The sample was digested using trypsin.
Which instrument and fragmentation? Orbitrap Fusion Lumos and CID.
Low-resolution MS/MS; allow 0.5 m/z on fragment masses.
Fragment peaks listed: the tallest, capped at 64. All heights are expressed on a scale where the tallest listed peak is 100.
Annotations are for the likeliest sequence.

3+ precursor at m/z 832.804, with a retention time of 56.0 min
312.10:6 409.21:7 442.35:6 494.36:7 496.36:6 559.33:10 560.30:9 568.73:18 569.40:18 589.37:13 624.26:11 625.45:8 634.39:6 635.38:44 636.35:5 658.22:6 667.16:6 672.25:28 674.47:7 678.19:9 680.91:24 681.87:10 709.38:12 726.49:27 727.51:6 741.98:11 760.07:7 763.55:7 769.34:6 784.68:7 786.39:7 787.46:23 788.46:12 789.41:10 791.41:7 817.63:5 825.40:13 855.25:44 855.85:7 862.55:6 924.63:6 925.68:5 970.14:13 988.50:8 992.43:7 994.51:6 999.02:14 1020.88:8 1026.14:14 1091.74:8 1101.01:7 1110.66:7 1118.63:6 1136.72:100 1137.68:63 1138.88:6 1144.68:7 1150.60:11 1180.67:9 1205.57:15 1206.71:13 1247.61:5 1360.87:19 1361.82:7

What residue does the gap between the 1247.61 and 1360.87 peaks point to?
The gap equals 113.26 and corresponds to leucine or isoleucine (L/I), which has a residue mass of 113.08.

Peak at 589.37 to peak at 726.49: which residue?
The gap equals 137.12 and corresponds to histidine (H), which has a residue mass of 137.06.

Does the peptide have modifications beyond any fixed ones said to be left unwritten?
None.

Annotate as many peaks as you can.
589.37 y5+, 726.49 y6+ +H, 825.40 y7+ +V, 924.63 y8+ +V, 1136.72 y10+ +PD, 1144.68 y20++, 409.21 b4+, 635.38 b6+ +LL, 763.55 b7+ +K, 1247.61 b11+, 624.26 b11++, 1360.87 b12+ +L, 680.91 b12++, 709.38 y6-NH3+, 1118.63 y10-H2O+, 494.36 a5+, 636.35 b6+ iso1, 727.51 y6+ iso1, 1137.68 y10+ iso1, 1361.82 b12+ iso1

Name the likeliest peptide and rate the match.
HAAELLKQENLLPDVVHTSLLR, 0.99

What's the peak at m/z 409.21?
The peak at m/z 409.21 comes from b4+, that is, the first 4 residues (HAAE), charge 1+.

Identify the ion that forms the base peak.
The ion y10+ gives the peak at m/z 1136.72; it corresponds to the last 10 residues (PDVVHTSLLR), charge 1+.

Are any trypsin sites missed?
missed=1; after K7.